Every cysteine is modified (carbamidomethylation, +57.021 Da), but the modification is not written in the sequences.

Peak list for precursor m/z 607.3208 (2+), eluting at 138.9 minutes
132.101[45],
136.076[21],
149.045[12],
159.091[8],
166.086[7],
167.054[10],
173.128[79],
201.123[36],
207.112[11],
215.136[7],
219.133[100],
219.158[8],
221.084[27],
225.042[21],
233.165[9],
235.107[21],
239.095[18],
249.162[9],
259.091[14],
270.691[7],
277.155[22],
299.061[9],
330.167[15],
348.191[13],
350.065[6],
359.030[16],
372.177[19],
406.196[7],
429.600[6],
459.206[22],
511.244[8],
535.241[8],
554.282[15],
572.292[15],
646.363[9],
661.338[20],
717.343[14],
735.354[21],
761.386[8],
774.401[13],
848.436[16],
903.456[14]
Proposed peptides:
- SLEEIYLFSL	firm, 99%
Formula: C58H88N10O18
Calculated monoisotopic mass: 1212.6278 Da
Precursor error: -0.6 ppm
Matched intensity: 67%
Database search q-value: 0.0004
Observed mass: 1212.627 Da
Order not shown by the fragments: S1-L2
Fragment matches:
y1: 132.101
y2: 219.133
b2: 201.123
b3: 330.167
b4: 459.206
b5: 572.292
b6: 735.354
b7: 848.436
y3-H2O: 348.191
b5-H2O: 554.282
b6-H2O: 717.343
a2: 173.128
internal FS-CO: 207.112
internal FS: 235.107
internal EE: 259.091
internal IY: 277.155
internal LEE: 372.177
internal EIY: 406.196
internal EEIY: 535.241
Imm-Y: 136.076

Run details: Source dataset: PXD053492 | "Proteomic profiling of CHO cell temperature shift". The biological material was derived from Cricetulus griseus. The sample: strain: CHO-K1 (monoclonal antibody producing); material: cells; medium: SFM-II; treatment: temperature shift to 31 °C. The peptides come from proteins digested with trypsin. Fragmentation: HCD; instrument: Orbitrap Eclipse.